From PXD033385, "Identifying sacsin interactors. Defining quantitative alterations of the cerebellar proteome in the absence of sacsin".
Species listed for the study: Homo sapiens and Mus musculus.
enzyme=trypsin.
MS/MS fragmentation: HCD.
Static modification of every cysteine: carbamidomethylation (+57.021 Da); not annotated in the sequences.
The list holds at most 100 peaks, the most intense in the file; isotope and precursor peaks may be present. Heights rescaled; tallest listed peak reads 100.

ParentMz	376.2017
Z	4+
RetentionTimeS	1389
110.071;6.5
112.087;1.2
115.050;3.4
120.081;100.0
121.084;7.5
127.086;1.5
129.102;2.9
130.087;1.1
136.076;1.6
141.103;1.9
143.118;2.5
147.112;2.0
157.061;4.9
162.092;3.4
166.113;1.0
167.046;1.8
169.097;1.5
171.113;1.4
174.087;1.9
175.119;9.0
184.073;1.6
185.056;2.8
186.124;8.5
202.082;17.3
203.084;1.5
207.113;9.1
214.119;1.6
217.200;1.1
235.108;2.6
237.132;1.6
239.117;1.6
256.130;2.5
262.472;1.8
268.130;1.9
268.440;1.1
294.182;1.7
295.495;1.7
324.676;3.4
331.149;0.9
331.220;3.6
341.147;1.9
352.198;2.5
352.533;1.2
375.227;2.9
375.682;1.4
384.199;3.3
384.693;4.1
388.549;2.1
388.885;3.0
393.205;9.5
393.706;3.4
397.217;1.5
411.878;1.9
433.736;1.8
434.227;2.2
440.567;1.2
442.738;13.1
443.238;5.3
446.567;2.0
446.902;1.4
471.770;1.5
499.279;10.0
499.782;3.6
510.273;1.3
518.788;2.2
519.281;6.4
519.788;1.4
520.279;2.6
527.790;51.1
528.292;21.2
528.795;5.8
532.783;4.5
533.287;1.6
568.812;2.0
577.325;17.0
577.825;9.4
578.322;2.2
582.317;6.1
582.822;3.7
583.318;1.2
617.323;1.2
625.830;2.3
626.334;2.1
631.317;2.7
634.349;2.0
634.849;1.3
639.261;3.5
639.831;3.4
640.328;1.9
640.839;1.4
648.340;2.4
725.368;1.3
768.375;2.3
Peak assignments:
175.119 → y(1)
331.220 → y(2)
166.113 → y(2)++
648.340 → y(5)
324.676 → y(5)++
393.205 → y(6)++
262.472 → y(6)+++
442.738 → y(7)++
295.495 → y(7)+++
499.279 → y(8)++
527.790 → y(9)++
352.198 → y(9)+++
577.325 → y(10)++
634.349 → y(11)++
235.108 → b(2)
631.317 → y(5)-NH3
768.375 → y(6)-NH3
384.199 → y(6)-H2O++
384.693 → y(6)-NH3++
433.736 → y(7)-H2O++
434.227 → y(7)-NH3++
518.788 → y(9)-H2O++
519.281 → y(9)-NH3++
568.812 → y(10)-NH3++
625.830 → y(11)-NH3++
207.113 → a(2)
143.118 → int. GL-CO
171.113 → int. GL
174.087 → int. SN-CO
184.073 → int. SN-H2O
186.124 → int. NV-CO
202.082 → int. SN
214.119 → int. NV
110.071 → immonium H
112.087 → immonium R-NH3
120.081 → immonium F
121.084 → immonium F 13C
203.084 → int. SN 13C
352.533 → y(9)+++ 13C
393.706 → y(6)++ 13C
443.238 → y(7)++ 13C
499.782 → y(8)++ 13C
519.788 → y(9)-NH3++ 13C
528.292 → y(9)++ 13C
528.795 → y(9)++ 13C2
577.825 → y(10)++ 13C
578.322 → y(10)++ 13C2
626.334 → y(11)-NH3++ 13C
634.849 → y(11)++ 13C
Top candidate: FSNVGLVHTSERR - near certain, 99%
Modified residues: none; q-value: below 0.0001; Residues whose order the peaks leave open: F1-S2, T9-E11